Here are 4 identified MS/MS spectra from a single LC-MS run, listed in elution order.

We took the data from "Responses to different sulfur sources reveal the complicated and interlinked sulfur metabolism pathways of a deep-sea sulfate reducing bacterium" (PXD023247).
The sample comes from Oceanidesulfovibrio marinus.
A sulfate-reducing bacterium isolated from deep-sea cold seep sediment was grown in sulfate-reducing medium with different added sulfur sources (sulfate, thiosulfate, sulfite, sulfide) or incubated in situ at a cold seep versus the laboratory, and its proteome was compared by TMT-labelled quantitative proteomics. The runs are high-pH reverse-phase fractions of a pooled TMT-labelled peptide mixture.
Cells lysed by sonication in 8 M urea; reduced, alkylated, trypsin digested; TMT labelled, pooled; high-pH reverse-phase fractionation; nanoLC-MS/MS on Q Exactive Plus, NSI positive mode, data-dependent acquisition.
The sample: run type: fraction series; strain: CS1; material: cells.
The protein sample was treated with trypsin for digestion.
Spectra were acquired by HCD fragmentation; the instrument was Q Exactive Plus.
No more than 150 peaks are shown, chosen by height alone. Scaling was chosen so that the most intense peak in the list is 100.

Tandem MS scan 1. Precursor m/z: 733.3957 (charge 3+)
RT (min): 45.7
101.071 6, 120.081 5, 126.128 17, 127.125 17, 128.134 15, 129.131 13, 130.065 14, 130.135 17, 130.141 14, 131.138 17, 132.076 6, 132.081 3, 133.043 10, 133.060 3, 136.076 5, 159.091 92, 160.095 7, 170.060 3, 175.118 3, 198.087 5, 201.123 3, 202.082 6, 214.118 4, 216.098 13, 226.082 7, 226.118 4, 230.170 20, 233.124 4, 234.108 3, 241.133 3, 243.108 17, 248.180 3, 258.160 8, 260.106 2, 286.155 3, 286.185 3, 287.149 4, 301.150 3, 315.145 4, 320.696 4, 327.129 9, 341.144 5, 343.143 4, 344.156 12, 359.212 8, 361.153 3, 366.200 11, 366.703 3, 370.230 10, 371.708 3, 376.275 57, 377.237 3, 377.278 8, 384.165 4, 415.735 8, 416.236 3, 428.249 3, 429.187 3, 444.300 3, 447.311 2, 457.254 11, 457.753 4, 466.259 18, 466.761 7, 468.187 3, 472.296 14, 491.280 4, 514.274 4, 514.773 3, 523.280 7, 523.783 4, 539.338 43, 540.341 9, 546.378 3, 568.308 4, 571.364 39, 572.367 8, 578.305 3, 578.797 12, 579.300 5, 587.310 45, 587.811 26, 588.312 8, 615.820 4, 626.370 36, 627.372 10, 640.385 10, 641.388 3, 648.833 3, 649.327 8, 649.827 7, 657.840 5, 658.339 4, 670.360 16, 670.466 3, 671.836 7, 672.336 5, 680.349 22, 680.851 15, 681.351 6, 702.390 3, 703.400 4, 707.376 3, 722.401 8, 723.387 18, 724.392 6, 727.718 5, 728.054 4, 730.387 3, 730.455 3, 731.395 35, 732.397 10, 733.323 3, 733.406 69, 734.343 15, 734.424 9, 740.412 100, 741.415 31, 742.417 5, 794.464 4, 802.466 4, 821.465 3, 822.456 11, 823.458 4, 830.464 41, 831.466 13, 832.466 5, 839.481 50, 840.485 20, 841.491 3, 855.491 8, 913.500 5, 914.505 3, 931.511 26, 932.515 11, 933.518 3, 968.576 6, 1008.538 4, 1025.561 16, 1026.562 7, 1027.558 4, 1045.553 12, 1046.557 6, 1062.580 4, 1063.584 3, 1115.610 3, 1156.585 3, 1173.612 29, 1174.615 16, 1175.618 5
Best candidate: [+229.1629]-EIVC[+57.0215]VTNQWVNSYK[+229.1629], 99%
Peak annotations: 101.071: immonium Q, 126.128: reporter ion, 127.125: reporter ion, 128.134: reporter ion, 129.131: reporter ion, 130.135: reporter ion, 130.141: reporter ion, 131.138: reporter ion, 133.043: immonium C(cam), 136.076: immonium Y, 159.091: immonium W, 160.095: immonium W 13C, 198.087: TN-H2O internal, 201.123: VT internal, 202.082: NS internal, 214.118: VN internal, 216.098: TN internal, 230.170: tag ion, 243.108: NQ internal, 258.160: WV-CO internal, 260.106: VC[+57.0215] internal, 286.155: WV internal, 287.149: QW-CO internal, 301.150: VNS internal, 315.145: QW internal, 343.143: C[+57.0215]VT-H2O internal, 344.156: TNQ internal, 359.212: b1, 361.153: C[+57.0215]VT internal, 376.275: y1, 377.278: y1 13C, 429.187: NQW internal, 444.300: a2, 472.296: b2, 539.338: y2, 540.341: y2 13C, 568.308: y7-H2O 2+, 571.364: b3, 572.367: b3 13C, 626.370: y3, 627.372: y3 13C, 703.400: a4, 722.401: y4-H2O, 723.387: y4-NH3, 724.392: y4-NH3 13C, 727.718: p-NH3 3+, 728.054: p-NH3 3+ 13C, 731.395: b4, 732.397: b4 13C, 740.412: y4, 741.415: y4 13C, 742.417: y4 13C2, 802.466: a5, 821.465: y5-H2O, 822.456: y5-NH3, 823.458: y5-NH3 13C, 830.464: b5, 831.466: b5 13C, 832.466: b5 13C2, 839.481: y5, 840.485: y5 13C, 841.491: y5 13C2, 913.500: b6-H2O, 914.505: b6-H2O 13C, 931.511: b6, 932.515: b6 13C, 933.518: b6 13C2, 1008.538: y6-NH3, 1025.561: y6, 1026.562: y6 13C, 1027.558: y6 13C2, 1045.553: b7, 1046.557: b7 13C, 1156.585: b8-NH3, 1173.612: b8, 1174.615: b8 13C, 1175.618: b8 13C2

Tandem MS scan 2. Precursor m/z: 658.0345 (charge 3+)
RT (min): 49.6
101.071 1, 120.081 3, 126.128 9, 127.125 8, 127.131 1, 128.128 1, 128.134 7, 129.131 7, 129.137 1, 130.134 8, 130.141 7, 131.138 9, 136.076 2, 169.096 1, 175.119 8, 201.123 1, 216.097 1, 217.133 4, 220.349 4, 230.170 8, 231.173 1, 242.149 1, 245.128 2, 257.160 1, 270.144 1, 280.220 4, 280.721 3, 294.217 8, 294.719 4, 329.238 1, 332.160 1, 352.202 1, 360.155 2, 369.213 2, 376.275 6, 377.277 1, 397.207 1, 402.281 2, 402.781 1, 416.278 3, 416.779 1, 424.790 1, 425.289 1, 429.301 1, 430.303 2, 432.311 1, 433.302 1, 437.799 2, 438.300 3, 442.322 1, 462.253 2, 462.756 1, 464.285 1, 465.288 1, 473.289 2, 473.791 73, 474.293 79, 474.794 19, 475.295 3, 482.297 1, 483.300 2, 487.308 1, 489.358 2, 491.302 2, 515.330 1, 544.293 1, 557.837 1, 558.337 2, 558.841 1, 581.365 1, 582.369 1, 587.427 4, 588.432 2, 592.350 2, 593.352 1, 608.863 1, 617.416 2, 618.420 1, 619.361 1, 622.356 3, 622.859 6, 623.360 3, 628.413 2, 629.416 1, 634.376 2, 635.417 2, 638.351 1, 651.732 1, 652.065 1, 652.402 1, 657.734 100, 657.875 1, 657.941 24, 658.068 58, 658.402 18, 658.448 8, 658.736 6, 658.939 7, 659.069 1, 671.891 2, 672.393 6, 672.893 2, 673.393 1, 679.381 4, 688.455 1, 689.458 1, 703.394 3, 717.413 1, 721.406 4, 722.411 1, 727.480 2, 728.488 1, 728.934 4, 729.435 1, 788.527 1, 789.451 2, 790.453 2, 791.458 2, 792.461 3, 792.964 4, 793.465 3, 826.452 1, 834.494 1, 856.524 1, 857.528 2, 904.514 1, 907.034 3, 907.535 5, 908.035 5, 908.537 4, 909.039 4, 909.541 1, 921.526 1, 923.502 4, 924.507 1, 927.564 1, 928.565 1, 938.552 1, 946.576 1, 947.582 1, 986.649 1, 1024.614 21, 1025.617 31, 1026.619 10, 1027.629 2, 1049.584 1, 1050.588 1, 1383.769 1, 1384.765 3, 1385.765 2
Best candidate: [+229.1629]-GSLFSLSQPFSTDK[+229.1629], 90%
Peak annotations: 101.071: immonium Q, 120.081: immonium F, 126.128: reporter ion, 127.125: reporter ion, 127.131: reporter ion, 128.128: reporter ion, 128.134: reporter ion, 129.131: reporter ion, 129.137: reporter ion, 130.134: reporter ion, 130.141: reporter ion, 131.138: reporter ion, 230.170: tag ion, 231.173: tag ion 13C, 376.275: y1, 377.277: y1 13C, 462.253: y6 2+, 462.756: y6 2+ 13C, 473.289: y2-H2O, 487.308: b3, 491.302: y2, 592.350: y3, 593.352: y3 13C, 634.376: b4, 679.381: y4, 703.394: b5-H2O, 721.406: b5, 722.411: b5 13C, 826.452: y5, 834.494: b6, 921.526: b7, 923.502: y6, 924.507: y6 13C, 1049.584: b8, 1050.588: b8 13C
Likely interfering peptide: [+229.1629]-K[+229.1629]PFDPAEVIQIVR (3+), giving 175.119: y1, 515.330: y4, 628.413: y5, 727.480: y6, 856.524: y7, 927.564: y8, 946.576: b4, 1024.614: y9, 1383.769: y12

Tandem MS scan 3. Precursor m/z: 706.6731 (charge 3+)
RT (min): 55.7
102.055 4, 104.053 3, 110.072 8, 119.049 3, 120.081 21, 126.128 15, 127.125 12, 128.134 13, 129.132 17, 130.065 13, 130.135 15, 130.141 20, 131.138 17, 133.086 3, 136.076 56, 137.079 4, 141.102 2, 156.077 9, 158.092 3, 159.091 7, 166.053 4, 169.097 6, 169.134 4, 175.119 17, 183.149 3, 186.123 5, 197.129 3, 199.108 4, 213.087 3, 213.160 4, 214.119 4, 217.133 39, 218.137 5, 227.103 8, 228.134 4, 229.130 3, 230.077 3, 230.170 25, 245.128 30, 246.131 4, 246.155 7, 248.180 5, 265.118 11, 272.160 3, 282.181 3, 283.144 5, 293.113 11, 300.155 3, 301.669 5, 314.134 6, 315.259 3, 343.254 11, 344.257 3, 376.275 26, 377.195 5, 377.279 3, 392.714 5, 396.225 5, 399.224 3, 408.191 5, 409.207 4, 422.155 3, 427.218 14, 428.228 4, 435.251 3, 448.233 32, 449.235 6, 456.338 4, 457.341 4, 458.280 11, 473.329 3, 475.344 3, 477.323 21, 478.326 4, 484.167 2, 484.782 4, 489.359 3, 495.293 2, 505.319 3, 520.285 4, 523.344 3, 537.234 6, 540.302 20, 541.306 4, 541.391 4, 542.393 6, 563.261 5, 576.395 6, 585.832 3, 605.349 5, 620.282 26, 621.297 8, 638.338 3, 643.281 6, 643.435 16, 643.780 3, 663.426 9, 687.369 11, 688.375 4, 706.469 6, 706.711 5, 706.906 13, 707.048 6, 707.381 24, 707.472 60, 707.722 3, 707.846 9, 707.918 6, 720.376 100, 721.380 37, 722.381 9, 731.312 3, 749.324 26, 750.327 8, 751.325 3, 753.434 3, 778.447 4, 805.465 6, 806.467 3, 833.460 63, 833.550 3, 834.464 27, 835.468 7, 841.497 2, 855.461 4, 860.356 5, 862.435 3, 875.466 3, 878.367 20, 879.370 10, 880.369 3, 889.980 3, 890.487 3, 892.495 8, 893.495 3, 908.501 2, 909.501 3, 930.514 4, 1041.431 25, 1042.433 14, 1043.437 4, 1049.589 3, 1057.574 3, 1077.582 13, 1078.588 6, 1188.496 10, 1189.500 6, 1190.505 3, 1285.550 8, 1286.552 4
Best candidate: [+229.1629]-LDFDIPFYEEGDAMAR, 99%
Peak annotations: 102.055: immonium E, 104.053: immonium M, 120.081: immonium F, 126.128: reporter ion, 127.125: reporter ion, 128.134: reporter ion, 129.132: reporter ion, 130.135: reporter ion, 130.141: reporter ion, 131.138: reporter ion, 136.076: immonium Y, 137.079: immonium Y 13C, 158.092: y1-NH3, 175.119: y1, 217.133: PF-CO internal, 218.137: PF-CO internal 13C, 229.130: y2-NH3, 230.170: tag ion, 245.128: PF internal, 246.131: PF internal 13C, 246.155: y2, 265.118: YE-CO internal, 293.113: YE internal, 315.259: a1, 343.254: b1, 344.257: b1 13C, 377.195: y3, 408.191: PFY internal, 422.155: YEE internal, 448.233: y4, 449.235: y4 13C, 458.280: b2, 537.234: PFYE internal, 563.261: y5, 605.349: b3, 620.282: y6, 643.281: y11 2+, 643.780: y11 2+ 13C, 720.376: b4, 721.380: b4 13C, 722.381: b4 13C2, 731.312: y7-H2O, 749.324: y7, 750.327: y7 13C, 751.325: y7 13C2, 805.465: a5, 806.467: a5 13C, 833.460: b5, 834.464: b5 13C, 835.468: b5 13C2, 860.356: y8-H2O, 878.367: y8, 879.370: y8 13C, 880.369: y8 13C2, 930.514: b6, 1041.431: y9, 1042.433: y9 13C, 1043.437: y9 13C2, 1049.589: a7, 1077.582: b7, 1078.588: b7 13C, 1188.496: y10, 1189.500: y10 13C, 1190.505: y10 13C2, 1285.550: y11, 1286.552: y11 13C

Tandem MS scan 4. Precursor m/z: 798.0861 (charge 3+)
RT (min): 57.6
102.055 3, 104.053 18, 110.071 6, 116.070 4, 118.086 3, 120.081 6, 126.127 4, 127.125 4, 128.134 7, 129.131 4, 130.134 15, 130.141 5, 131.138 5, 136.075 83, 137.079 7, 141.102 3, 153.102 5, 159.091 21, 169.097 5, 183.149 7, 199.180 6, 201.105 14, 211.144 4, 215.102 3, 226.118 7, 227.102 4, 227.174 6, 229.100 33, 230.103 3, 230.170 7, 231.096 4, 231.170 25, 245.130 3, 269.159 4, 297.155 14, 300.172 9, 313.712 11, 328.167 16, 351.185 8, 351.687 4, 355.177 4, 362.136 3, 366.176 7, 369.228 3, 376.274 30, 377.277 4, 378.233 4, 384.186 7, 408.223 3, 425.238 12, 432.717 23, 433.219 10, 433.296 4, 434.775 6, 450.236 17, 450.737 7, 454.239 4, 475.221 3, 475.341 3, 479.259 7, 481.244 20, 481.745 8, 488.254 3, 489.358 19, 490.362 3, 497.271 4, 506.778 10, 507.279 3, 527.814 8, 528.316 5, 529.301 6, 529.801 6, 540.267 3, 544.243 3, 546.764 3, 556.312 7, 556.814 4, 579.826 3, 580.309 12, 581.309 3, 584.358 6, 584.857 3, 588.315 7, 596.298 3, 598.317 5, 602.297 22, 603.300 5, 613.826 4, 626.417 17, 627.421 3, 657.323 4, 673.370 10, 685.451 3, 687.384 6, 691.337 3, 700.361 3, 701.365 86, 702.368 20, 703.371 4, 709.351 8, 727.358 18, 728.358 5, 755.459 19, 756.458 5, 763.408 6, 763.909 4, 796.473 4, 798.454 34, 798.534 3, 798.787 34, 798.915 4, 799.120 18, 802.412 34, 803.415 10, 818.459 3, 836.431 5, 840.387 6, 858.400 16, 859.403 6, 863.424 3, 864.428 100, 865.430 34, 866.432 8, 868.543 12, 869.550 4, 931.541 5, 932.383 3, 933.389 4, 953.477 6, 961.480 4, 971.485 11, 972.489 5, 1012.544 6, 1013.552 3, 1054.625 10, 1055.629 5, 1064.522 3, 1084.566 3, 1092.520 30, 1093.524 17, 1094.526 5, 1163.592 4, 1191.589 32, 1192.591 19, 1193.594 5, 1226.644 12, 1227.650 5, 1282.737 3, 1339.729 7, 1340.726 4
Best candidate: [+229.1629]-EENVYPMVPAGASLTEMLLV, 99%
Peak annotations: 102.055: immonium E, 104.053: immonium M, 118.086: y1, 126.127: reporter ion, 127.125: reporter ion, 128.134: reporter ion, 129.131: reporter ion, 130.134: reporter ion, 130.141: reporter ion, 131.138: reporter ion, 136.075: immonium Y, 137.079: immonium Y 13C, 226.118: PAG internal, 230.170: tag ion, 231.170: y2, 297.155: PAGA internal, 328.167: PMV internal, 362.136: TEM internal, 384.186: PAGAS internal, 475.221: LTEM internal, 488.254: b2, 497.271: PAGASL internal, 602.297: b3, 603.300: b3 13C, 673.370: a4, 701.365: b4, 702.368: b4 13C, 703.371: b4 13C2, 836.431: a5, 864.428: b5, 865.430: b5 13C, 866.432: b5 13C2, 961.480: b6, 1064.522: a7, 1092.520: b7, 1093.524: b7 13C, 1094.526: b7 13C2, 1163.592: a8, 1191.589: b8, 1192.591: b8 13C, 1193.594: b8 13C2
Likely interfering peptide: [+229.1629]-GTAEVDPIVDIWIEHLK[+229.1629] (3+), giving 376.274: y1, 489.358: y2, 588.315: b4, 626.417: y3, 687.384: b5, 755.459: y4, 802.412: b6, 868.543: y5, 1012.544: b8, 1054.625: y6, 1226.644: b10, 1282.737: y8, 1339.729: b11